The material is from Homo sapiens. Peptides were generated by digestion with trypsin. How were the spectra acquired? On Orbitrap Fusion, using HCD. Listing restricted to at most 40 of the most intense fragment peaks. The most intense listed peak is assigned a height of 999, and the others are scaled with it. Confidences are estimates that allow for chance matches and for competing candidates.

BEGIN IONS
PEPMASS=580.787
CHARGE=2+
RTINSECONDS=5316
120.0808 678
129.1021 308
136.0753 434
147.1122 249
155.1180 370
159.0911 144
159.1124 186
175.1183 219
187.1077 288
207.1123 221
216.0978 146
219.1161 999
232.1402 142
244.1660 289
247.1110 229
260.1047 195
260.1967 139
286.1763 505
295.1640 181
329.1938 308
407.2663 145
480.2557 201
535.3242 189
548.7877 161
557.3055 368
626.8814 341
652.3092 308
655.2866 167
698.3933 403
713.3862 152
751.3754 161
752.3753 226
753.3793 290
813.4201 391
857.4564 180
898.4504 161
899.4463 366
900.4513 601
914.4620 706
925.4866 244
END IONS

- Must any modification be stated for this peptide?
  Yes. To report: oxidation on M1.

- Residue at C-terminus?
  K, that is, lysine.

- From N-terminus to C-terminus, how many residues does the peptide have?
  Residue count: 10.

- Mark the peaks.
  147.11: y1 +K, 260.20: y2 +I, 407.27: y3 +F, 535.32: y5 +GA, 698.39: y6 +Y, 813.42: y7 +D, 914.46: y8 +T, 247.11: b2 +M[Oxidation]V, 129.10: y1-H2O, 219.12: a2, 548.79: prec-CH4SO 2+, 120.08: Imm-F, 136.08: Imm-Y

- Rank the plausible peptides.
  M[Oxidation]VTDYGAFIK (confidence 99%)

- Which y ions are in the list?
  y1, y2, y3, y5, y6, y7 and y8.

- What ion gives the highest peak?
  m/z 219.1161 is labelled a2, which refers to the first 2 residues (MV), charge 1+, minus CO.

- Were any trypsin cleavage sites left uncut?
  Missed sites: 0.

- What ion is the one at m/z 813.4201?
  The identity of the m/z 813.4201 peak is y7: the last 7 residues (DYGAFIK), charge 1+.